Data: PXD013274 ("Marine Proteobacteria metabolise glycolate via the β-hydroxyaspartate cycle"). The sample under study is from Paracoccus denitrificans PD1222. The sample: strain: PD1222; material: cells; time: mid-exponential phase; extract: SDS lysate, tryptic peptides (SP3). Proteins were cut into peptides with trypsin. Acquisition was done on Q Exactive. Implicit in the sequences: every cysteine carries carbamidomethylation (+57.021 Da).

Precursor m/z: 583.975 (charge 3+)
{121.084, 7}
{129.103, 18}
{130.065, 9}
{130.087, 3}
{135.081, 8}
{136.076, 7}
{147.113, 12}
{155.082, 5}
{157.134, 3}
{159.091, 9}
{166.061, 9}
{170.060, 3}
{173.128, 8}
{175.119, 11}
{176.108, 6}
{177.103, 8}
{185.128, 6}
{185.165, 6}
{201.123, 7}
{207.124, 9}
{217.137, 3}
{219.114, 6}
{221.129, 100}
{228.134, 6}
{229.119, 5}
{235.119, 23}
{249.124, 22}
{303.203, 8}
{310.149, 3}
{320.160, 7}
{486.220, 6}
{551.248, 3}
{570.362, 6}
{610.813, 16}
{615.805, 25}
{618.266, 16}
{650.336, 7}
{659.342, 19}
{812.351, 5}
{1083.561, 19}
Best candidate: TFAIPHGGGGPGMGPIGVK
Posterior probability: 90%
Modifications: none | Formula: C79H124N22O21S | Calculated mass: 1748.9032 Da | Share of listed intensity explained: 62% | Cleavages seen: 8 of 18 | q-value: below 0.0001 | Measured neutral mass: 1748.903 Da
Fragment ions:
m/z 129.103: y1-H2O
m/z 130.087: y1-NH3
m/z 147.113: y1
m/z 155.082: GP internal
m/z 157.134: AI-CO internal
m/z 185.128: AI internal
m/z 207.124: PH-CO internal
m/z 219.114: FA internal
m/z 221.129: a2
m/z 235.119: PH internal
m/z 249.124: b2
m/z 303.203: y3
m/z 320.160: b3
m/z 570.362: y6
m/z 610.813: y14 2+
m/z 659.342: y15 2+
m/z 1083.561: y13